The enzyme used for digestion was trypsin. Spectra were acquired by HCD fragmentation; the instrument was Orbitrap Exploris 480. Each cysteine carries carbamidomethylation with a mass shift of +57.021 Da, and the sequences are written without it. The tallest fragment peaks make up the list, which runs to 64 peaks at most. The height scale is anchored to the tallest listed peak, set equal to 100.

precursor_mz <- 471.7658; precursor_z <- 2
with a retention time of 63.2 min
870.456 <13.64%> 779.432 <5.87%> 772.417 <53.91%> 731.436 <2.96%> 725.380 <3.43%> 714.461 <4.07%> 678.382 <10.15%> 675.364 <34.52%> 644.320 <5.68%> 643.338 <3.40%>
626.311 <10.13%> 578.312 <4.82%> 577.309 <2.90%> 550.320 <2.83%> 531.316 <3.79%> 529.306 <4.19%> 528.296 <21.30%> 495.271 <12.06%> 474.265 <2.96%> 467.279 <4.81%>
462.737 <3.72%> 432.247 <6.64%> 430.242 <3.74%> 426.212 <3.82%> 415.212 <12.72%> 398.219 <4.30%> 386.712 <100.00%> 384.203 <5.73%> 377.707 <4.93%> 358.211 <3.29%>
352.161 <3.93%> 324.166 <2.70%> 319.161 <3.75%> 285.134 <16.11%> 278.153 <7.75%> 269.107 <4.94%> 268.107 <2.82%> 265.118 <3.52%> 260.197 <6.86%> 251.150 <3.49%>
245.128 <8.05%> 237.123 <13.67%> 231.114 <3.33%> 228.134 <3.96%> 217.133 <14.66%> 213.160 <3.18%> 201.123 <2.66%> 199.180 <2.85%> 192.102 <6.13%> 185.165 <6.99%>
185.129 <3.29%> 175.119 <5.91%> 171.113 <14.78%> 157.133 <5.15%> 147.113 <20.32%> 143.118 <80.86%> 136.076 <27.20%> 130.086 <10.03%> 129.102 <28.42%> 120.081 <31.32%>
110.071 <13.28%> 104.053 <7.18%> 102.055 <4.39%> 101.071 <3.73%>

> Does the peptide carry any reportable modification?
The answer is no.

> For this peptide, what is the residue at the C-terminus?
Lysine, written K.

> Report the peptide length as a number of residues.
It has 8 residues.

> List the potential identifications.
GLPFLHMK
ID confidence: 0.99

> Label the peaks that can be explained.
M immonium at 104.053 | H immonium at 110.071 | F immonium at 120.081 | y(1)-18 at 129.102 | y(1)-17 at 130.086 | a(2) at 143.118 | y(1) at 147.113 | b(2) at 171.113 | int PF-28 at 217.133 | int PF at 245.128 | int LH at 251.150 | int HM at 269.107 | y(2) at 278.153 | int LPF at 358.211 | y(6)(2+) at 386.712 | int FLH at 398.219 | y(3) at 415.212 | int PFLH at 495.271 | y(4) at 528.296 | int PFLHM at 626.311 | y(5) at 675.364 | y(6) at 772.417
Probable co-eluting peptide: YTFVLGDK/2 at m/z 471.75, with b(2) at 265.118 | y(3) at 319.161 | y(4) at 432.247 | y(5) at 531.316 | y(6) at 678.382 | y(7) at 779.432